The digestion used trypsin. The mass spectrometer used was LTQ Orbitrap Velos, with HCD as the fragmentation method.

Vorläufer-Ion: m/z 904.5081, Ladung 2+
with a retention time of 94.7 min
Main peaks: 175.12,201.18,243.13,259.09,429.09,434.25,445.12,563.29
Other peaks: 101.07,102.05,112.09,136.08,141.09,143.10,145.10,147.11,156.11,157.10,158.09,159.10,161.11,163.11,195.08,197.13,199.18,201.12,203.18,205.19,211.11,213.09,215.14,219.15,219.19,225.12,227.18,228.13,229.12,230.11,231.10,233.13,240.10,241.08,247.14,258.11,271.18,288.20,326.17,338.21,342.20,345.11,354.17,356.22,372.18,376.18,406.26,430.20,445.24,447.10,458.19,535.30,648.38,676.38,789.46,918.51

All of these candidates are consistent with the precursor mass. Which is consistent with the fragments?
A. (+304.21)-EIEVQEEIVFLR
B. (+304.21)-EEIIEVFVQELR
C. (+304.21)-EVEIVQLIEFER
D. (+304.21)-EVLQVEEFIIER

B.

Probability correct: 0.99
Identified fragments: 175.12 is y1, 288.20 is y2, 434.25 is b1, 563.29 is b2, 676.38 is b3, 789.46 is b4, 918.51 is b5, 158.09 is y1-NH3, 271.18 is y2-NH3, 406.26 is a1, 535.30 is a2, 648.38 is a3, 338.21 is int EII-H2O, 342.20 is int IEV, 356.22 is int EII, 376.18 is int EVF, 101.07 is Imm-Q, 102.05 is Imm-E, 112.09 is Imm-R-NH3